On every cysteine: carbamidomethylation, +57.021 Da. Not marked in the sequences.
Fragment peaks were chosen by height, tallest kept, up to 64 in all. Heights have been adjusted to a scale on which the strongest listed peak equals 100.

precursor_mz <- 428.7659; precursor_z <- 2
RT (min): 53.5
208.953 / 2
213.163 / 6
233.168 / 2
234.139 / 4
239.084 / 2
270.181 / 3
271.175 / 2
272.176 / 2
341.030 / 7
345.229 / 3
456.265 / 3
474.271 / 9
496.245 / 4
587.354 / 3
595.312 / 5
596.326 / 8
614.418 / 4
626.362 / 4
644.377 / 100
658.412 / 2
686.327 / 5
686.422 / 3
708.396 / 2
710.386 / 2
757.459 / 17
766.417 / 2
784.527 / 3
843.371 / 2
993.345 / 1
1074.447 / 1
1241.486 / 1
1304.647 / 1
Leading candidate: VLGLEGLR
Reliability: very strong, 99%
Chemical formula: C38H69N11O11
Matched intensity: 70%
Cleavages seen: 5 of 7
Protein match: Choline dehydrogenase (chdh, A0A060WR13)
Organism: Oncorhynchus mykiss
Observed mass: 855.517 Da
Stretches of unproven order: G6-R8
Peak labels:
345.229 y3
474.271 y4
587.354 y5
644.377 y6
757.459 y7
213.163 b2
270.181 b3
271.175 y2-NH3
456.265 y4-H2O
626.362 y6-H2O

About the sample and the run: Organism(s): Oncorhynchus mykiss. Conditions of this sample: material: posterior intestinal mucosa; treatment: Yersinia ruckeri biotype 1 (CSF007-82) bath exposure; time: 3 days post exposure; extract: FASP tryptic digest. For digestion, trypsin was used. The instrument was TripleTOF 5600.